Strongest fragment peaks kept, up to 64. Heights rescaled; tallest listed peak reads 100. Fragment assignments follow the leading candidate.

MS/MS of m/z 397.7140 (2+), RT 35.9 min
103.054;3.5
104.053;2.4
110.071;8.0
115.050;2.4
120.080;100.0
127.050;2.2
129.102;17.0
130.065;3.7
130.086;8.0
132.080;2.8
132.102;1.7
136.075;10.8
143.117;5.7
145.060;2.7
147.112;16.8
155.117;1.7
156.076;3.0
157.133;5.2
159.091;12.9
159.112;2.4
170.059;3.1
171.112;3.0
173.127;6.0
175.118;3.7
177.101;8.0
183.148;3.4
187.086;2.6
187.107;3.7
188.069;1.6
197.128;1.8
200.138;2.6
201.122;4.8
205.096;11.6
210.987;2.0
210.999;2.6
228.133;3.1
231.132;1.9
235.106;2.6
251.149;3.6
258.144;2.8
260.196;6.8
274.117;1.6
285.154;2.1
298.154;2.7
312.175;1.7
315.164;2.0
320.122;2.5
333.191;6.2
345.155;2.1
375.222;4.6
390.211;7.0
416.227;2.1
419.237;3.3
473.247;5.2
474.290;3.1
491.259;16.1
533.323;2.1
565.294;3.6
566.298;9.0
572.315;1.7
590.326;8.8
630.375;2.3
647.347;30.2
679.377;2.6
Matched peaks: y1 147.112, y2 333.191, y3 390.211, y4 491.259, y5 590.326, y6 647.347, b2 205.096, y1-H2O 129.102, y1-NH3 130.086, y4-H2O 473.247, y5-H2O 572.315, b2-H2O 187.086, a2 177.101, int(VT-CO) 173.127, int(VT) 201.122, int(GVT) 258.144, int(GVTG) 315.164, int(TGW) 345.155, imm(F) 120.080, imm(W) 159.091
Sequence: FGVTGWK (confidence 0.99)
PTMs: none
Chemical formula: C39H55N9O9
Monoisotopic mass: 793.4123 Da
Precursor mass error: +1.5 ppm
Bond coverage: 6 of 6
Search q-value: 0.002
Protein: Kynurenine--oxoglutarate transaminase 3-like (LOC116293035, A0A6P8HMP6)
Location: 300-306
Measured neutral mass: 793.413 Da
Cleavage: one end was not made by the enzyme
Residues whose order the peaks leave open: none

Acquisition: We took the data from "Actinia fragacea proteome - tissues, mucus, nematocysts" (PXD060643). Sample species: Actinia fragacea. Sample details: extract: SDT buffer protein extract, trypsin digest. Digested with trypsin. Instrument = Q Exactive HF.